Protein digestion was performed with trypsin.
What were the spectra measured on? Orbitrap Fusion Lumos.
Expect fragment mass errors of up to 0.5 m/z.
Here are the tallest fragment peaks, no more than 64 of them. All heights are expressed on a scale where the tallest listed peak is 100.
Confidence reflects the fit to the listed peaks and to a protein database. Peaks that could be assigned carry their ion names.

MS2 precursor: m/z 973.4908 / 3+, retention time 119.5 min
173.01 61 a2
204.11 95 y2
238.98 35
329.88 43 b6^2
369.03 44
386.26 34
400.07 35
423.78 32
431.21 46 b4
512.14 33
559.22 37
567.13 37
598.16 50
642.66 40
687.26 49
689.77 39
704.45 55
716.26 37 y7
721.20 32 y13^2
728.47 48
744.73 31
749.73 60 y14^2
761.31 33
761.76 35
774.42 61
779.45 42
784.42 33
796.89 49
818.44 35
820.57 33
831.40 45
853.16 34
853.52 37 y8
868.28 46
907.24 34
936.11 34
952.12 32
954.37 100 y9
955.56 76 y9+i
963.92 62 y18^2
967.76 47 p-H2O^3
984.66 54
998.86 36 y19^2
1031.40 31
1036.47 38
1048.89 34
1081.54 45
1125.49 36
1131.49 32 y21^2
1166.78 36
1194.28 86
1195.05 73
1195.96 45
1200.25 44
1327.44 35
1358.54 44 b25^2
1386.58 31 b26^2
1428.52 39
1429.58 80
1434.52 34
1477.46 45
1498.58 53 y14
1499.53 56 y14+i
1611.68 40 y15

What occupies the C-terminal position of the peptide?
Residue: lysine (K).

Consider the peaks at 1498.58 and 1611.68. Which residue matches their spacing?
Observed difference: 113.10. Matching residue: leucine or isoleucine (L/I). Residue mass: 113.08.

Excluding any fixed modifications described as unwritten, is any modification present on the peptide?
Yes, the following: oxidation on M15.

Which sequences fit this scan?
* SIDDVKTYASNILGM[+15.9949]QLVTHQTGPEGK	0.99

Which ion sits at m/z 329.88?
Ion b6^2 is the peak at m/z 329.88: the first 6 residues (SIDDVK), charge 2+.